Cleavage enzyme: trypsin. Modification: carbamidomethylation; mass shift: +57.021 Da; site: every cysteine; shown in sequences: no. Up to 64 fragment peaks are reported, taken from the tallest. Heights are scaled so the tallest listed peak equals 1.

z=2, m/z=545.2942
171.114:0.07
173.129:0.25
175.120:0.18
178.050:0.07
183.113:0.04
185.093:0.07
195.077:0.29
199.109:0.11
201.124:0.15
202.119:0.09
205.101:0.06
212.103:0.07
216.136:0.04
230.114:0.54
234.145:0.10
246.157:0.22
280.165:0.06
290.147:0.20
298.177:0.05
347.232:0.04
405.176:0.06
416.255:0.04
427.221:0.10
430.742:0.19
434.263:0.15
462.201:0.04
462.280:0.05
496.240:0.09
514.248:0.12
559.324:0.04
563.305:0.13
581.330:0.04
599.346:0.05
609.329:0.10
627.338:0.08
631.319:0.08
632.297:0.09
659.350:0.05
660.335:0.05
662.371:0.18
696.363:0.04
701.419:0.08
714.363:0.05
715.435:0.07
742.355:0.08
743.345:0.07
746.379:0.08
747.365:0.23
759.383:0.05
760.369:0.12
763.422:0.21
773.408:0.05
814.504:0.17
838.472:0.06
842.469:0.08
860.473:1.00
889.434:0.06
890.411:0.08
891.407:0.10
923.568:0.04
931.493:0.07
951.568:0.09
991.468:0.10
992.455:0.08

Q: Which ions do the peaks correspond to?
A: 234.15 -> y2 +SK, 347.23 -> y3 +L, 434.26 -> y4 +S, 563.31 -> y5 +E, 662.37 -> y6 +V, 763.42 -> y7 +T, 860.47 -> y8 +P, 430.74 -> y8 2+, 230.11 -> b2 +TQ, 216.14 -> y2-H2O, 416.26 -> y4-H2O, 842.47 -> y8-H2O, 212.10 -> b2-H2O, 202.12 -> a2, 171.11 -> internal PT-CO, 173.13 -> internal TV-CO, 183.11 -> internal TV-H2O, 199.11 -> internal PT, 201.12 -> internal TV, 280.17 -> internal PTV-H2O, 298.18 -> internal PTV, 427.22 -> internal PTVE, 514.25 -> internal PTVES, 627.34 -> internal PTVESL

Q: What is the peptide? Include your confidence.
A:
1. TQPTVESLSK, probability 0.99

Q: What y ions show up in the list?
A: y2, y3, y4, y5, y6, y7 and y8.

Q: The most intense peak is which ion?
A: m/z 860.473: y8, the last 8 residues (PTVESLSK), charge 1+.

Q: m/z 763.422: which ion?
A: m/z 763.422 corresponds to y7, i.e. the last 7 residues (TVESLSK), charge 1+.